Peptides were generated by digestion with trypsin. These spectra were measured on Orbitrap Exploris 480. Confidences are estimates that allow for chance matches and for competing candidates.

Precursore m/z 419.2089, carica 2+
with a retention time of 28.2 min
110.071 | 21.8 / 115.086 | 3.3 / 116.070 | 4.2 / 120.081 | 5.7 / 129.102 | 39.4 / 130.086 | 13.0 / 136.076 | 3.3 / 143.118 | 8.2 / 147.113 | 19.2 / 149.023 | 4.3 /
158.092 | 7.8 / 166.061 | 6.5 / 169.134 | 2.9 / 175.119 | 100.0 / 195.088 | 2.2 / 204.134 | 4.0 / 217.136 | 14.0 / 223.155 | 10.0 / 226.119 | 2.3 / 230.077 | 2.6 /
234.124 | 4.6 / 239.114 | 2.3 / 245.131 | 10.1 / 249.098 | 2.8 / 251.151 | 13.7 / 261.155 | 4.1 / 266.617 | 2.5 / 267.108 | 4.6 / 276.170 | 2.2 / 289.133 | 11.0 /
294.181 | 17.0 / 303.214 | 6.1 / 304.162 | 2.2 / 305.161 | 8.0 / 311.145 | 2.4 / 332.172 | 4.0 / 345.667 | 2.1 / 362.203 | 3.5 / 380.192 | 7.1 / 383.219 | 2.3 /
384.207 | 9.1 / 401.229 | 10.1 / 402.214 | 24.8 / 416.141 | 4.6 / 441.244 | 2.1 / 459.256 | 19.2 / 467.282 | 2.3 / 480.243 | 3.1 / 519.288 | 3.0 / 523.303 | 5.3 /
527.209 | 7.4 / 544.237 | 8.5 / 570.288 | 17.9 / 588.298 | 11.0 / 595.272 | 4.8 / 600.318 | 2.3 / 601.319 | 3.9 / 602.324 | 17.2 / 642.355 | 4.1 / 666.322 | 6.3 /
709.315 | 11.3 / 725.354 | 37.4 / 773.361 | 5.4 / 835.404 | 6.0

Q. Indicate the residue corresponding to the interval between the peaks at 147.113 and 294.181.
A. The difference is 147.068, which corresponds to phenylalanine (F), residue mass 147.068.

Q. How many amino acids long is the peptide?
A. Length: 7 residues.

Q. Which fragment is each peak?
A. y1 +K (147.113), y2 +F (294.181), y4 +AD (480.243), y5 +D (595.272), y6 +N (709.315), b5 (544.237), y1-H2O (129.102), y1-NH3 (130.086), y2-H2O (276.170), y5-H2O²⁺ (289.133), b2-NH3 (226.119), b5-NH3 (527.209), immonium F (120.081)

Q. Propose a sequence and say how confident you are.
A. KNDADFK (confidence 99%)
Probable second peptide in the scan: LHEPTGGK (2+), giving y2 (204.134), b2 (251.151), y3 (261.155), y4 (362.203), b3 (380.192), y5 (459.256), y6 (588.298), y7 (725.354)